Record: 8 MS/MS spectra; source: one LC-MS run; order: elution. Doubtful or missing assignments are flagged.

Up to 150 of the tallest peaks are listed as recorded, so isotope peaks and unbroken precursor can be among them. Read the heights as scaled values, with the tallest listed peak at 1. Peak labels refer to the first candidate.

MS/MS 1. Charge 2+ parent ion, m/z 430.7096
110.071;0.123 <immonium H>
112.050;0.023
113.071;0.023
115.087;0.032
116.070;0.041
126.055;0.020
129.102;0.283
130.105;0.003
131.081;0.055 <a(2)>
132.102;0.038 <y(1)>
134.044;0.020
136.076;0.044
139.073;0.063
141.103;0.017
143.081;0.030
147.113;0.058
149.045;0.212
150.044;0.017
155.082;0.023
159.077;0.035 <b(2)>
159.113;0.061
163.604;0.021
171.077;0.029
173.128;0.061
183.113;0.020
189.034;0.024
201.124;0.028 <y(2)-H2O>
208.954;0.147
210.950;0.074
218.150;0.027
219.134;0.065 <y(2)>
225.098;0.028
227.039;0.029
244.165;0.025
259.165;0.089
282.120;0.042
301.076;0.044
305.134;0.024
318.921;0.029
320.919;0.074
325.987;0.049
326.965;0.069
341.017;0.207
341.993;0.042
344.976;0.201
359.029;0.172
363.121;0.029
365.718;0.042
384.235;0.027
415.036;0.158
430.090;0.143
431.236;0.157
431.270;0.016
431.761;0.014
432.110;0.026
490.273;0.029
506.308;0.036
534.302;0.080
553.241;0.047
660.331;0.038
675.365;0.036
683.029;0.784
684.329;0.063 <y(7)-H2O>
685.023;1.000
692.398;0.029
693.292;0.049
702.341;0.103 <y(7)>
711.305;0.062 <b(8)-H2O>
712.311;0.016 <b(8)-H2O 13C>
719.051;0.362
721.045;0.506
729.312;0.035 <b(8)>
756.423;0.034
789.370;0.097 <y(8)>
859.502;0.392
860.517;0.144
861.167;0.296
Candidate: ASSGHTTSL - 50%

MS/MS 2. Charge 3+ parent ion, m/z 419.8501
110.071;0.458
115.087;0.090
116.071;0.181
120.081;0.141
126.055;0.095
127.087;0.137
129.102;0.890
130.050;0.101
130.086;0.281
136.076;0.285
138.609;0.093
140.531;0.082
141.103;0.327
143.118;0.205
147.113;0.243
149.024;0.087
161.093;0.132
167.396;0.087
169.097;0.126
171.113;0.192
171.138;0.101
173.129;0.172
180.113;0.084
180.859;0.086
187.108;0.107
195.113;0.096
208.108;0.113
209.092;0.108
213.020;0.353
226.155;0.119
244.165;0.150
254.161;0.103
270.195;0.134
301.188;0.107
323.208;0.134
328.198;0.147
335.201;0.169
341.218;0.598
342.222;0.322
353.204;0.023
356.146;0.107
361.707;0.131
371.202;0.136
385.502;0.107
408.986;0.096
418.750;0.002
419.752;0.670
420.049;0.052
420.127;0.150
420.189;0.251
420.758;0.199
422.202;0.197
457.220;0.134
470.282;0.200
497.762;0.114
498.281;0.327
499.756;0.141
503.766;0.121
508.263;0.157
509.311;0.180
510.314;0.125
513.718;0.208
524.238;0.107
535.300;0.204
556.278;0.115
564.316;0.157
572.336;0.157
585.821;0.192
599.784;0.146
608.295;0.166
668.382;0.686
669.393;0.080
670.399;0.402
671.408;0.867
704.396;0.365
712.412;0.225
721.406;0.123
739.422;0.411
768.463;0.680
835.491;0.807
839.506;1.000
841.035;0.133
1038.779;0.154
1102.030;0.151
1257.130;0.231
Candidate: unidentified

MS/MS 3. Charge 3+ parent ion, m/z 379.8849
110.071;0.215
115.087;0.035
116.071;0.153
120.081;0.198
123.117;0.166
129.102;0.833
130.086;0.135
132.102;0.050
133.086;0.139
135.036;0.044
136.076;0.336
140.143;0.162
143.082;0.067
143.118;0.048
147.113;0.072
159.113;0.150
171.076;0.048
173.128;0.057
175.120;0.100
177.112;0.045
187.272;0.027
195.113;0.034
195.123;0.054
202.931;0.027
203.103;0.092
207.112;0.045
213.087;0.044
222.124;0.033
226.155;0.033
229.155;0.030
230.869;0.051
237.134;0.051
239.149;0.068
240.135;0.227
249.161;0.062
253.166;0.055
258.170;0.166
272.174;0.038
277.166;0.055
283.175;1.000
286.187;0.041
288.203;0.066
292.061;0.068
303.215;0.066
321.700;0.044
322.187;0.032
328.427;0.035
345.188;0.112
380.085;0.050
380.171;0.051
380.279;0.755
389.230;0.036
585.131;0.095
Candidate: no peptide assigned

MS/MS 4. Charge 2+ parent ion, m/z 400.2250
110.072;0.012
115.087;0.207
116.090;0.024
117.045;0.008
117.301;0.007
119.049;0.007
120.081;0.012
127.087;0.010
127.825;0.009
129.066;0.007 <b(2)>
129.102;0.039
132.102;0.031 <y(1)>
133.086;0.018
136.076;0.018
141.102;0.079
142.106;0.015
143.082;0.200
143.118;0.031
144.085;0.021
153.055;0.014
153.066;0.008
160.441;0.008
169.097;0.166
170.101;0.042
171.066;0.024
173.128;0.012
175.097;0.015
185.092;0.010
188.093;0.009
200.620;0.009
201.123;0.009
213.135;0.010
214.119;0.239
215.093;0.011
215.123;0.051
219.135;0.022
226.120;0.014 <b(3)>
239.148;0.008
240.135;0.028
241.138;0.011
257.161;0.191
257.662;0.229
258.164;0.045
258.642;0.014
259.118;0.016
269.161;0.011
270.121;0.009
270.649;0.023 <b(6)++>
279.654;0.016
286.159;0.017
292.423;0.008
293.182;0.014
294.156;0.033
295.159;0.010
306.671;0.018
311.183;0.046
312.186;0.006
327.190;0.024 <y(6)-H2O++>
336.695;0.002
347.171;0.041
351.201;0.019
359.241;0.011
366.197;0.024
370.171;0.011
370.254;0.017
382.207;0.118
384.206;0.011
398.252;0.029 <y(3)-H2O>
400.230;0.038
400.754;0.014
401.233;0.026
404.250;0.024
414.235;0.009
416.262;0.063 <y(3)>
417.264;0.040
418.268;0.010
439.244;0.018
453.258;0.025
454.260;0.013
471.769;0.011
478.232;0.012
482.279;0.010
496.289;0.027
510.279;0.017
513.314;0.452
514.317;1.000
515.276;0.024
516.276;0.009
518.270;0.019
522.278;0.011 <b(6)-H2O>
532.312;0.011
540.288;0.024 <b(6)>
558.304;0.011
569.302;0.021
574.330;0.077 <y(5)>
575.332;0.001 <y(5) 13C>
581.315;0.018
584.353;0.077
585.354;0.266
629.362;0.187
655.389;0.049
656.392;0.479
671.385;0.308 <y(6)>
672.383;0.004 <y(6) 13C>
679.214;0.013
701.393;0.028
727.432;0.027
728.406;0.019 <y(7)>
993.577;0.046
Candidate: AGPSARQL - 75% / AGPGRAASL - 10%
The evidence is split between these peptides.

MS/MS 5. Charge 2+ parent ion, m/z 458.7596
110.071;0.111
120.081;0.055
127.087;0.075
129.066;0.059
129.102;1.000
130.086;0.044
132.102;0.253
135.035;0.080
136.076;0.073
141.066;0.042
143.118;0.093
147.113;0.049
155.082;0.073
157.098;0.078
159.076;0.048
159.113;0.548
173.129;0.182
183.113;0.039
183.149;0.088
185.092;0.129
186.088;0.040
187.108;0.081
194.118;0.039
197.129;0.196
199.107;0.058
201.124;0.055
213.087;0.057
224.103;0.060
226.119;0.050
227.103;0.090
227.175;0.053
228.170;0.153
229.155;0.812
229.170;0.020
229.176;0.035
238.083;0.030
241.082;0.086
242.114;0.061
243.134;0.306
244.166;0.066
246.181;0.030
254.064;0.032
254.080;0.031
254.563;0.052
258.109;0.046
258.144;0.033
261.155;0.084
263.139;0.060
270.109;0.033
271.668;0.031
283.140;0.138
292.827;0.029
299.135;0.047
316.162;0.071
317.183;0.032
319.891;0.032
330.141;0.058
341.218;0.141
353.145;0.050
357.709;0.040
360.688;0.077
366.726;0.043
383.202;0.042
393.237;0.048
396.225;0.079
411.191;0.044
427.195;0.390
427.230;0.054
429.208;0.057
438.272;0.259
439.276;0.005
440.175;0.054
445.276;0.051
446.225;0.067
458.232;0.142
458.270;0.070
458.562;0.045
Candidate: unassigned

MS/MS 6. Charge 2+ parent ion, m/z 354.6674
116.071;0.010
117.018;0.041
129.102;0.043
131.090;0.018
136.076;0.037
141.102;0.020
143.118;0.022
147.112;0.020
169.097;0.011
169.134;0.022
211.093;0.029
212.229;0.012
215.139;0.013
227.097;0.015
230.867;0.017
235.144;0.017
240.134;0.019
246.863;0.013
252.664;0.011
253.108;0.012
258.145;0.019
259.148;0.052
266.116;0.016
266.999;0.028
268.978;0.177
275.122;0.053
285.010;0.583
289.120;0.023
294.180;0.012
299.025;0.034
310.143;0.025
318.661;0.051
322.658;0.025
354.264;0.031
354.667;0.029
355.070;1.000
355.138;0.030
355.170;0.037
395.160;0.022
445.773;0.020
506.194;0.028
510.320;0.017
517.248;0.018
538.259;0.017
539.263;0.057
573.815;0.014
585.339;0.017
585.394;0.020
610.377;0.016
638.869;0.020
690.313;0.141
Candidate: not identified

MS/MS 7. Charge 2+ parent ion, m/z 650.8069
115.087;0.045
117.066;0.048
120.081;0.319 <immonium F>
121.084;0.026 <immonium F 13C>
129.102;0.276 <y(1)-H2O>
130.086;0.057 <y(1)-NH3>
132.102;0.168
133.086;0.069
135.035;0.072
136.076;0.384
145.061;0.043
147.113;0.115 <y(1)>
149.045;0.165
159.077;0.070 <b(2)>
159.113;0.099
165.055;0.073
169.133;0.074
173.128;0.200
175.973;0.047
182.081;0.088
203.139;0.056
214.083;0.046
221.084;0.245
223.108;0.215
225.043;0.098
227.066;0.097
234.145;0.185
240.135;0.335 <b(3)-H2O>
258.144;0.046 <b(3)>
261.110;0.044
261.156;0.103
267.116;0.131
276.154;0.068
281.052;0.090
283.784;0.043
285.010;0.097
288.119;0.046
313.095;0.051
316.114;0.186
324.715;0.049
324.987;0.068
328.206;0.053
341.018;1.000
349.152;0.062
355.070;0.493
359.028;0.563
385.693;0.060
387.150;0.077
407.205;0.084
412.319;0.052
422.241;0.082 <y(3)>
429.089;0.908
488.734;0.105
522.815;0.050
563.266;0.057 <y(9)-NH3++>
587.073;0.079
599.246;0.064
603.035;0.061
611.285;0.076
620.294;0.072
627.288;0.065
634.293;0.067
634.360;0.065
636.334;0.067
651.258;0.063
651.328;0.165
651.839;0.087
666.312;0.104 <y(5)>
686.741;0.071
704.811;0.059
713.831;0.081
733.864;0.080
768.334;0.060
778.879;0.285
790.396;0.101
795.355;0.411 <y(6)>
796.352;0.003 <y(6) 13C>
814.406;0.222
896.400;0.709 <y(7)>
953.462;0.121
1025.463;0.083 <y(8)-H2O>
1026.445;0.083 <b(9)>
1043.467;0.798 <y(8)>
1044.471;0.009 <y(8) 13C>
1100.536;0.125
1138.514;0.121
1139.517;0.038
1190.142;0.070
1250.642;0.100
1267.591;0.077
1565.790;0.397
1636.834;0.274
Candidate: GTVFTEEDFQK - 99%
Mass error: +0.7 ppm
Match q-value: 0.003
Species: Homo sapiens
Residues the ladder does not order: G1-T2, E7-D8

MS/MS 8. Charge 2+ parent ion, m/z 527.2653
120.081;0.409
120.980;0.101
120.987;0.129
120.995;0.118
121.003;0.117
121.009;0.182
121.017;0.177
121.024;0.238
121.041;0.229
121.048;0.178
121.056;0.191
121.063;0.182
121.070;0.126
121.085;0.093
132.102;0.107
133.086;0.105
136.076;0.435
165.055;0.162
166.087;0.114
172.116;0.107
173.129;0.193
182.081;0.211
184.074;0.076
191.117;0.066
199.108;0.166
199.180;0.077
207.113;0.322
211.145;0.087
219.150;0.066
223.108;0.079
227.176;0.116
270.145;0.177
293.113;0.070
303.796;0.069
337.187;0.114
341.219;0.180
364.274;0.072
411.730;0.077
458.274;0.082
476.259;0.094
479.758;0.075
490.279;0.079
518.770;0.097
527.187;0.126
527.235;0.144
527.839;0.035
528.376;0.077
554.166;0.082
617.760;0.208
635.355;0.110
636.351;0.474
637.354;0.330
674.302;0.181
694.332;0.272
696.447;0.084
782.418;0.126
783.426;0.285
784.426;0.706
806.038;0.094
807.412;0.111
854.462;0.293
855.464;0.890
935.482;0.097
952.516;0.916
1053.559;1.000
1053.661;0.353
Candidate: none found

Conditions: Sampled organism(s): Homo sapiens. Conditions of this sample: material: primary tumor tissue (colon); clinical group: colorectal adenocarcinoma; extract: HLA class I peptides (W6/32 immunoprecipitation). No protease was added before measurement. Acquisition was done on Orbitrap Ascend.